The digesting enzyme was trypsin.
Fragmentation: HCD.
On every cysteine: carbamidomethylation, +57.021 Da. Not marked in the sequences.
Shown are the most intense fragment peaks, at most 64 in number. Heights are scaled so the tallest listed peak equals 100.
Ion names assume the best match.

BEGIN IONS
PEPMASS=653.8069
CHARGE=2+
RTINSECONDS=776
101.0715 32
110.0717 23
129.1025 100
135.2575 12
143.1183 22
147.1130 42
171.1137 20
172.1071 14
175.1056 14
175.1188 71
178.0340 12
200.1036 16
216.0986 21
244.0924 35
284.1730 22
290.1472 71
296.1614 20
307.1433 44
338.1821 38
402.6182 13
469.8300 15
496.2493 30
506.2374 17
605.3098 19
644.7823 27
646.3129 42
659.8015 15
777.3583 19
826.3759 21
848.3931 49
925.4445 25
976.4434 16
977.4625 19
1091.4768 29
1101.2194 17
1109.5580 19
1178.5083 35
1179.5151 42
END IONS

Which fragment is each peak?
175.1188 is y(1), 290.1472 is y(2), 646.3129 is y(5), 777.3583 is y(6), 848.3931 is y(7), 976.4434 is y(8), 1091.4768 is y(9), 1178.5083 is y(10), 101.0715 is immonium Q, 1179.5151 is y(10) iso1

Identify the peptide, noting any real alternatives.
KSDQAMLQDDR, probability 0.99

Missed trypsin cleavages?
Missed cleavage count: 1; located after K1.

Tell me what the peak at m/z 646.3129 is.
m/z 646.3129 represents y(5), namely the last 5 residues (LQDDR), charge 1+.

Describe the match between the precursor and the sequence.
Expected m/z 653.8064; deviation +0.7 ppm.